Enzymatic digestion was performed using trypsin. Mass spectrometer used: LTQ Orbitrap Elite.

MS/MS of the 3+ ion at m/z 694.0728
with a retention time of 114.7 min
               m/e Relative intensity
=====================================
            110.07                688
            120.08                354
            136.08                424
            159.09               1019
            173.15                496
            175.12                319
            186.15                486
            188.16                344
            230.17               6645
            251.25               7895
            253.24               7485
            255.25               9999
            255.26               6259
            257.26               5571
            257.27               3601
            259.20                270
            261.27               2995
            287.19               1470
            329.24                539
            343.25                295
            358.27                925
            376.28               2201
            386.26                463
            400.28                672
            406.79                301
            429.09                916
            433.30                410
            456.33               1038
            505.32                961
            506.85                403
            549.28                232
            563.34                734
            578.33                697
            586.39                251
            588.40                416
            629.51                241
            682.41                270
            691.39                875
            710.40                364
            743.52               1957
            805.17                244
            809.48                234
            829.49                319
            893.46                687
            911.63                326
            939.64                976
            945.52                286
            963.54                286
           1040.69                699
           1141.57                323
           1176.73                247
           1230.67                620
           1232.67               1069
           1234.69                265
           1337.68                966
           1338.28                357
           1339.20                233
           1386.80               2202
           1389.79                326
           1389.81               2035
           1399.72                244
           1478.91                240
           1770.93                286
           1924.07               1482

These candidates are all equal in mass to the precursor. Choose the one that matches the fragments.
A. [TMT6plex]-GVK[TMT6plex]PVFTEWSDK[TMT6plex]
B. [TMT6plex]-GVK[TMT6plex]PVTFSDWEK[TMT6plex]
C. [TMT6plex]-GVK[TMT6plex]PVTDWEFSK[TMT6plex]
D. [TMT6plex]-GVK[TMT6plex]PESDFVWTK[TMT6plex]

B, peptide [TMT6plex]-GVK[TMT6plex]PVTFSDWEK[TMT6plex]. Match counts for b and y ions: 9 for A, 11 for B, 8 for C and 5 for D.

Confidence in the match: 99%
Fragment ions: y(1)+ +K[TMT6plex] = 376.28 | y(2)+ +E = 505.32 | y(3)+ +W = 691.39 | y(5)+ +SD = 893.46 | y(7)+ +TF = 1141.57 | b(1)+ +[TMT6plex]-G = 287.19 | b(2)+ +V = 386.26 | b(3)+ +K[TMT6plex] = 743.52 | b(5)+ +PV = 939.64 | b(6)+ +T = 1040.69 | b(9)+ +FSD = 1389.81 | a(1)+ = 259.20 | a(2)+ = 358.27 | F immonium = 120.08 | W immonium = 159.09 | intact tag = 230.17